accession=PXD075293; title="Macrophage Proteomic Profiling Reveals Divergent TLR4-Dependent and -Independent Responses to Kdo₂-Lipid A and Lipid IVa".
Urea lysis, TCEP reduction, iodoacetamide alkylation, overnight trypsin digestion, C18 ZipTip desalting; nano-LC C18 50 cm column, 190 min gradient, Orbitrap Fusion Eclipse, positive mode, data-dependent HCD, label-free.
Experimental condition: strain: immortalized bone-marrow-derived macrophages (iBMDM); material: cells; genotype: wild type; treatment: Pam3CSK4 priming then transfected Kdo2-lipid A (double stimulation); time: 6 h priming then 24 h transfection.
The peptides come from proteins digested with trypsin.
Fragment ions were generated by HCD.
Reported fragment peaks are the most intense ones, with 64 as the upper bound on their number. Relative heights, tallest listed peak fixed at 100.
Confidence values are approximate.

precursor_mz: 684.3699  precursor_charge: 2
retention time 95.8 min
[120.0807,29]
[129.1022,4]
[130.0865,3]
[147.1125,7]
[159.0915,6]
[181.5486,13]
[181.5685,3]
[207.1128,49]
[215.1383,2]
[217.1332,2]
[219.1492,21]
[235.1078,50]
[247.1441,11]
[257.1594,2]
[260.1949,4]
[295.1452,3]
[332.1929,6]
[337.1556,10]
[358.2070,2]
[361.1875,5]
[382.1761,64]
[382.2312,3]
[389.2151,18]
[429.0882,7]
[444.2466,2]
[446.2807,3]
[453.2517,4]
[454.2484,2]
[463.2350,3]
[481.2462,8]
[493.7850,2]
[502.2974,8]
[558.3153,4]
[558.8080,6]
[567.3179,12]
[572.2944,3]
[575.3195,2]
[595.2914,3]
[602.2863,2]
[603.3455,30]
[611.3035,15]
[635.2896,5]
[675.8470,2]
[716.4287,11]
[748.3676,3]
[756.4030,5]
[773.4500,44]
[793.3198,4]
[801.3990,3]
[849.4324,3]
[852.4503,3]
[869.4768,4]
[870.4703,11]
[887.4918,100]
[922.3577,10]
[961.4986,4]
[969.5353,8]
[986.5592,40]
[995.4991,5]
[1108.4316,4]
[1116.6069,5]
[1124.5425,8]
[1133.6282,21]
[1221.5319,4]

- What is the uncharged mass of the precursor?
  With 1.00728 as the proton mass, (m/z − 1.00728) × 2 = 1366.725 Da.

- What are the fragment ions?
  147.1125: y1+
332.1929: y3+
389.2151: y4+
502.2974: y5+
603.3455: y6+
716.4287: y7+
773.4500: y8+
887.4918: y9+
444.2466: y9++
986.5592: y10+
493.7850: y10++
1133.6282: y11+
567.3179: y11++
235.1078: b2+
382.1761: b3+
481.2462: b4+
595.2914: b5+
129.1022: y1-H2O+
130.0865: y1-NH3+
257.1594: y2-H2O+
869.4768: y9-H2O+
870.4703: y9-NH3+
969.5353: y10-NH3+
1116.6069: y11-NH3+
558.3153: y11-H2O++
558.8080: y11-NH3++
463.2350: b4-H2O+
748.3676: b7-NH3+
207.1128: a2+
453.2517: a4+
215.1383: LT internal
219.1492: FV-CO internal
247.1441: FV internal
295.1452: FF internal
361.1875: FVN internal
120.0807: immonium F

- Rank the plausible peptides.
  1) SFFVNGLTLGGQK	99%

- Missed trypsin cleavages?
  None present.

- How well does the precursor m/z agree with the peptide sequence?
  Theory gives m/z 684.3695; the error is then +0.5 ppm.